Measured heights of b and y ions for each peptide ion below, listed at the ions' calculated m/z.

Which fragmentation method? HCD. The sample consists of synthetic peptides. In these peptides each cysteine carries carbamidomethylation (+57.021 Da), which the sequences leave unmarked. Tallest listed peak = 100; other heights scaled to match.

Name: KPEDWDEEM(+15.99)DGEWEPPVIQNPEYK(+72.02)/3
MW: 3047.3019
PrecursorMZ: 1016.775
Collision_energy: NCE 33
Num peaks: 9
226.155 17 b2
470.225 19 b4
656.304 34 b5
771.331 65 b6
900.373 30 b7
1029.416 43 b8
1176.451 23 b9
1348.500 22 b11
1477.542 100 b12

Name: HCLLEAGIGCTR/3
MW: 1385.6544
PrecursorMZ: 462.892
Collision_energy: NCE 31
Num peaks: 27
175.119 65 y1
206.094 2 b3++
218.602 1 y3++
247.113 2 y4++
262.636 1 b4++
276.167 6 y2
298.097 21 b2
303.655 5 y5++
327.157 4 b5++
332.166 2 y6++
362.676 1 b6++
367.684 1 y7++
391.187 3 b7++
411.181 18 b3
436.197 12 y3
493.219 100 y4
524.265 18 b4
545.290 1 y10++
606.303 11 y5
625.305 2 y11++
653.308 33 b5
663.324 23 y6
724.345 4 b6
734.361 9 y7
781.366 27 b7
863.404 1 y8
894.450 1 b8

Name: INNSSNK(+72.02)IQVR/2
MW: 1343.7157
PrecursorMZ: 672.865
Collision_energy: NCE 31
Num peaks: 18
175.119 88 y1
228.134 68 b2
274.187 28 y2
342.177 20 b3
358.227 6 y5++
402.246 87 y3
415.248 6 y6++
429.209 4 b4
515.330 65 y4
516.241 4 b5
536.275 1 b9++
616.323 7 y10++
715.446 29 y5
829.489 34 y6
916.521 100 y7
1003.553 52 y8
1117.596 78 y9
1231.639 24 y10

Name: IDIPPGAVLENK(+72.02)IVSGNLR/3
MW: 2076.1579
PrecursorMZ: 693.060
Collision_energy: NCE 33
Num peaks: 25
175.119 14 y1
229.118 21 b2
288.203 4 y2
342.202 5 b3
402.246 2 y3
439.255 3 b4
459.267 24 y4
546.299 59 y5
645.368 100 y6
664.366 14 b7
758.452 51 y7
763.435 11 b8
819.962 5 y15++
868.489 41 y16++
876.519 2 b9
958.568 7 y8
1005.562 2 b10
1072.611 14 y9
1119.604 3 b11
1201.654 12 y10
1314.738 9 y11
1319.721 4 b12
1413.806 3 y12
1541.865 3 y14
1638.917 2 y15

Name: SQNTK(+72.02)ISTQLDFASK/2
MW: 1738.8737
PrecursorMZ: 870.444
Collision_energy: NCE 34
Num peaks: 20
147.113 20 y1
216.098 84 b2
234.145 24 y2
305.182 21 y3
330.141 15 b3
416.214 24 b7++
431.188 20 b4
452.250 39 y4
567.277 26 y5
631.305 11 b5
680.361 22 y6
744.389 4 b6
808.420 11 y7
831.421 2 b7
909.468 23 y8
996.500 100 y9
1109.584 68 y10
1309.700 28 y11
1410.747 18 y12
1524.790 13 y13